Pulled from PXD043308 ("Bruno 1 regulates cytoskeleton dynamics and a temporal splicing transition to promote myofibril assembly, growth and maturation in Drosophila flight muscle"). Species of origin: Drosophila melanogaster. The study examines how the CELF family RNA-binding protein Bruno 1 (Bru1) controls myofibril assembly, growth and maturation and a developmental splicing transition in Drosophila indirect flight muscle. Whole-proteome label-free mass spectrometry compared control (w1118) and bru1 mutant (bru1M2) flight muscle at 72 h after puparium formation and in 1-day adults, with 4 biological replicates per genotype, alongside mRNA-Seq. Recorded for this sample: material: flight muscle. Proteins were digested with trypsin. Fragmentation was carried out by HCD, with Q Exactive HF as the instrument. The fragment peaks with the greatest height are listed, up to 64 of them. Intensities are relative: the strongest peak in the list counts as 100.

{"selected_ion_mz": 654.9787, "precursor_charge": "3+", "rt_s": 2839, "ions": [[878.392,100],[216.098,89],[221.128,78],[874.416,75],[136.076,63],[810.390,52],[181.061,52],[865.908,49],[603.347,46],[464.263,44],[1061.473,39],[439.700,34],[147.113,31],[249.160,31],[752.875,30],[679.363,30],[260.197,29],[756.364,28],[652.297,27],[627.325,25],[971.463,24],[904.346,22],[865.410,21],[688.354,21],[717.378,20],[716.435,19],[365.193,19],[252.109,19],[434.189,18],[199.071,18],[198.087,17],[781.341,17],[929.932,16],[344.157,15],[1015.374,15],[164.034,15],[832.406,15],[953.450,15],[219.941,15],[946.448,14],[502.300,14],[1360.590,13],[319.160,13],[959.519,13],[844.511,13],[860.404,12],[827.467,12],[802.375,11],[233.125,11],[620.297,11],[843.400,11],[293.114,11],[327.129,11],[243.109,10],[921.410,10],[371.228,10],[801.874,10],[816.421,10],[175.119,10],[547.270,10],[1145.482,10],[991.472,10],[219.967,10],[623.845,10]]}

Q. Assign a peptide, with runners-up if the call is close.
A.
  SQQDEERMDQLTNQLK - 99%

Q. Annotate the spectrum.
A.
147.11: y1
198.09: b2-H2O
199.07: b2-NH3
216.10: b2
260.20: y2
327.13: b3-NH3
344.16: b3
371.23: y3-NH3
502.30: y4
603.35: y5
688.35: y11++
716.44: y6
752.88: y12++
801.87: y13-NH3++
802.38: y13-NH3++ M+1
810.39: y13++
827.47: y7-NH3
865.41: y14-H2O++
865.91: y14-NH3++
874.42: y14++
929.93: y15-NH3++
959.52: y8
1360.59: b11
Another precursor seems to contribute: TFDNDGLIDGDK, 2+, precursor 655.30. Ions: y3 319.16, y4 434.19, y5 547.27, y7 717.38, y8 832.41, y9 946.45, y10 1061.47